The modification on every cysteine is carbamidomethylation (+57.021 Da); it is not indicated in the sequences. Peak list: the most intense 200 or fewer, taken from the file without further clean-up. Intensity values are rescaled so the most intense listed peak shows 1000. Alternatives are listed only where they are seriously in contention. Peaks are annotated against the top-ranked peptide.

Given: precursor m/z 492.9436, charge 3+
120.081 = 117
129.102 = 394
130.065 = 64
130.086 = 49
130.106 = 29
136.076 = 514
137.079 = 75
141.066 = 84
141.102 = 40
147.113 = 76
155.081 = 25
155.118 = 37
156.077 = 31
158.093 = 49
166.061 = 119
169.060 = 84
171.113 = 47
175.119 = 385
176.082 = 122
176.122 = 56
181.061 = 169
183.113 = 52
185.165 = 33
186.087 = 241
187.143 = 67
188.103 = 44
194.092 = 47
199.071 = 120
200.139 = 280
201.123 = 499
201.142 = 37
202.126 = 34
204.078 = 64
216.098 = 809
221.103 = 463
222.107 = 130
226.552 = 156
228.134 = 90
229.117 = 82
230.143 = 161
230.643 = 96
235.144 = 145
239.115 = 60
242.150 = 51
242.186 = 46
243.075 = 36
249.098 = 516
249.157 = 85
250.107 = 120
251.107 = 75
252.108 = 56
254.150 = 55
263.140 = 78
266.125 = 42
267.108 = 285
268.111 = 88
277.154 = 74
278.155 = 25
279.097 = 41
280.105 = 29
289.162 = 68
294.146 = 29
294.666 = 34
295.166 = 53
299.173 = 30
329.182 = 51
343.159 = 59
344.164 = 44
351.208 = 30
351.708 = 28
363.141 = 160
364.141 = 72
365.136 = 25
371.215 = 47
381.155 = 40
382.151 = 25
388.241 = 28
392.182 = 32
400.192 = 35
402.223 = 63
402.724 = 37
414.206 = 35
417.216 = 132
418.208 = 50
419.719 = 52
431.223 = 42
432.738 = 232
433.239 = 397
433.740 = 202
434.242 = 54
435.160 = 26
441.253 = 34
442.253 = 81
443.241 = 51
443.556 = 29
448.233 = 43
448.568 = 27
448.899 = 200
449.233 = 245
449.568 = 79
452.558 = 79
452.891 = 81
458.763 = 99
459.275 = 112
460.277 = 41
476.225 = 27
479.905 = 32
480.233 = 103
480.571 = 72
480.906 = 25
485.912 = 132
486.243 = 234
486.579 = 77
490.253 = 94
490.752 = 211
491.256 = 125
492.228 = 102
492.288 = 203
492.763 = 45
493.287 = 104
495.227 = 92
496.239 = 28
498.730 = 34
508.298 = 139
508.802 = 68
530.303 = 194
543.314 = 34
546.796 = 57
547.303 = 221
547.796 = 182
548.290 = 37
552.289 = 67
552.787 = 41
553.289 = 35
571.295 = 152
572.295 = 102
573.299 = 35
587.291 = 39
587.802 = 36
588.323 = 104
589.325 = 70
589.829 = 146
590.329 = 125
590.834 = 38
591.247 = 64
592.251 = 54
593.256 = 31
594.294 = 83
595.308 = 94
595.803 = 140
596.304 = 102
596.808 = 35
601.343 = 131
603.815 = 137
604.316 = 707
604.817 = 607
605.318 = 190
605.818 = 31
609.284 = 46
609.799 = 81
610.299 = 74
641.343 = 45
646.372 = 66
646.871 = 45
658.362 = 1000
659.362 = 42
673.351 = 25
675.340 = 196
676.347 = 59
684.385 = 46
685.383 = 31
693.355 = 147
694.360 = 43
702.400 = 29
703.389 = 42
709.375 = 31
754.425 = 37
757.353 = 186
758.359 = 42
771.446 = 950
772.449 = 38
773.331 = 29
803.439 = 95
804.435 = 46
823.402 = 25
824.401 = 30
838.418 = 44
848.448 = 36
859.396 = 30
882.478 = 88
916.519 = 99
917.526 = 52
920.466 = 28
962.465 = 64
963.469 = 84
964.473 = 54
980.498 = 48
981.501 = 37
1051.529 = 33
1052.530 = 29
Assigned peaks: 175.119 = y1+, 289.162 = y3+, 418.208 = y4+, 675.340 = y6+, 803.439 = y7+, 402.223 = y7++, 916.519 = y8+, 458.763 = y8++, 508.298 = y9++, 589.829 = y10++, 646.372 = y11++, 703.389 = y12++, 186.087 = b2+, 299.173 = b3+, 400.192 = y4-H2O+, 169.060 = b2-NH3+, 158.093 = a2+, 136.076 = imm(Y), 137.079 = imm(Y) isotope, 176.122 = y1+ isotope, 402.724 = y7++ isotope, 508.802 = y9++ isotope, 590.329 = y10++ isotope, 590.834 = y10++ 2nd isotope, 646.871 = y11++ isotope, 676.347 = y6+ isotope, 804.435 = y7+ isotope, 917.526 = y8+ isotope
Rank 1: ANIYVLKKEEGGR
Confidence in the match: 0.99
Mods: none; Formula: C65H109N19O20; Calculated mass: 1475.8096 Da; Cleavages seen: 10 of 12; Protein match: Elongation factor Tu (tuf, H9UD99); Protein's organism: Fervidobacterium pennivorans; Precursor neutral mass: 1475.809 Da; Stretches of unproven order: K8-E9
Likely also present: DIYVNSM(ox)K [z=2] - 147.113 = y1+, 229.117 = b2+, 294.146 = y2+, 392.182 = b3+, 495.227 = y4+, 594.294 = y5+, 757.353 = y6+

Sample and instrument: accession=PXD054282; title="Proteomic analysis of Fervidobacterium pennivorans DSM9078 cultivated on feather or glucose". The sample material stems from Fervidobacterium pennivorans DSM 9078. The sample: strain: DSM 9078; genome: CP003260. Digest: trypsin. Mass spectrometer used: Orbitrap Exploris 480.